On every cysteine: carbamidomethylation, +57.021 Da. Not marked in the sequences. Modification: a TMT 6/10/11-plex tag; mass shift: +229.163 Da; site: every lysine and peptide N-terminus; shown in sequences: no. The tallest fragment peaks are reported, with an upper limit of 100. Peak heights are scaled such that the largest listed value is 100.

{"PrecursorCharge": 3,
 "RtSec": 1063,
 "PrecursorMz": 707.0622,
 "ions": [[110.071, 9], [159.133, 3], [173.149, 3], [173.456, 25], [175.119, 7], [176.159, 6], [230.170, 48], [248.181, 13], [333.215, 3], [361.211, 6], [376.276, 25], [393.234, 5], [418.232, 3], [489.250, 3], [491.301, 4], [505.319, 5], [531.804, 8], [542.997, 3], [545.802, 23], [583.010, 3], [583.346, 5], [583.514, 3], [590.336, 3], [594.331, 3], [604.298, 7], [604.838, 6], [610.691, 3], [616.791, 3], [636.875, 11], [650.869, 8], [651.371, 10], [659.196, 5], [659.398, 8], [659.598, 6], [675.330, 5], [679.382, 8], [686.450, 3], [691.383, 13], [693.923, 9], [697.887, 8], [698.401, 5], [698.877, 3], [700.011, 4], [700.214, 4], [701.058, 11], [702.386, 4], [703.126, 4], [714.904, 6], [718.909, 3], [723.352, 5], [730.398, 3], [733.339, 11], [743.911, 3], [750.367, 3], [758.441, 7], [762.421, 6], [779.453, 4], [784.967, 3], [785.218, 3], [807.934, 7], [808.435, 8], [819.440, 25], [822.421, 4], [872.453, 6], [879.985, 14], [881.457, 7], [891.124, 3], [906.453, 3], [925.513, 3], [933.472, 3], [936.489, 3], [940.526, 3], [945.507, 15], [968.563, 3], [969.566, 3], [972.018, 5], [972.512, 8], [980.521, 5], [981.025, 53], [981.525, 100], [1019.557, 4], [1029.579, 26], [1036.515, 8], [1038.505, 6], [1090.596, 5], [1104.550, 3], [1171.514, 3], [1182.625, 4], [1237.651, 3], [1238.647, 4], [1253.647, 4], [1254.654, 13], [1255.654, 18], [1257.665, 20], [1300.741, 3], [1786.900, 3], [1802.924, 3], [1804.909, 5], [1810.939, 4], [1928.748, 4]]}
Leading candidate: MGGEEKPIGAGEEK - 99%
Mods: only the fixed ones | Chemical formula: C83[13C]12H158N19[15N]3O29S | Precursor error: +2.3 ppm | Backbone bonds with an ion: 11 of 13 | Protein's organism: Homo sapiens | Measured neutral mass: 2118.165 Da | Order taken from the database: G3-E4, G11-E12
Fragment matches: 230.170 is intact tag; 333.215 is a1; 361.211 is b1; 376.276 is y1; 418.232 is b2; 505.319 is y2; 545.802 is b6++; 594.331 is b7++; 604.298 is b4; 650.869 is b8++; 651.371 is b8++ M+1; 679.382 is b9++; 691.383 is y4; 693.923 is y9++; 701.058 is precursor-H2O+++; 714.904 is b10++; 733.339 is b5; 758.441 is y10++; 762.421 is y5; 807.934 is b12++; 808.435 is b12++ M+1; 819.440 is y6; 872.453 is b13++; 879.985 is y13++; 1029.579 is y8; 1090.596 is b6; 1300.741 is b8
Probably co-isolated: YNSEVVDK [z=2] - 491.301 is y2; 723.352 is b4; 822.421 is b5; 1019.557 is y7; 1036.515 is b7

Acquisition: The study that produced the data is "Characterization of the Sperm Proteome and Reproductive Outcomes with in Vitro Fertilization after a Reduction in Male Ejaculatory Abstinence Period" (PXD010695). The sample comes from Homo sapiens. Conditions of this sample: material: sperm from semen; clinical group: normal. Proteins were cut into peptides with trypsin. Data were collected with HCD fragmentation on Orbitrap Fusion.